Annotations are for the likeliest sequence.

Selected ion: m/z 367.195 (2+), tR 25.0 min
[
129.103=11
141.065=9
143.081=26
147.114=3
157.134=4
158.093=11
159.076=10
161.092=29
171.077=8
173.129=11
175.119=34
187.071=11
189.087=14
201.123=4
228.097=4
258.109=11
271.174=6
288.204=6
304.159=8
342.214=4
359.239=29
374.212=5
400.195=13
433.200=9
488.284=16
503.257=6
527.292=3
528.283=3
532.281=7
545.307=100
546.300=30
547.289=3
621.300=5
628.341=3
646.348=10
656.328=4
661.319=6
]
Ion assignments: y1 at 175.119; y2 at 288.204; y3 at 359.239; y4 at 488.284; y5 at 545.307; y6 at 646.348; b2 at 189.087; y1-17 at 158.093; y2-17 at 271.174; y3-17 at 342.214; y5-18 at 527.292; y5-17 at 528.283; y6-18 at 628.341; b2-18 at 171.077; b3-18 at 228.097; a2 at 161.092; int(TG-18) at 141.065; int(TG) at 159.076; int(GE) at 187.071; int(GEA) at 258.109
First choice: STGEAIR (99%)
Chemical formula: C29H52N10O12; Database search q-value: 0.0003; Measured neutral mass: 732.375 Da

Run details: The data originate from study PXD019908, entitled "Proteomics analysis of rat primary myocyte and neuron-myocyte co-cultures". Organism(s): Rattus norvegicus. Sample details: material: neonatal cardiomyocyte and sympathetic neuron co-culture cells; treatment: co-culture with sympathetic stellate neurons. Protein cleavage by trypsin. Data were collected on Q Exactive.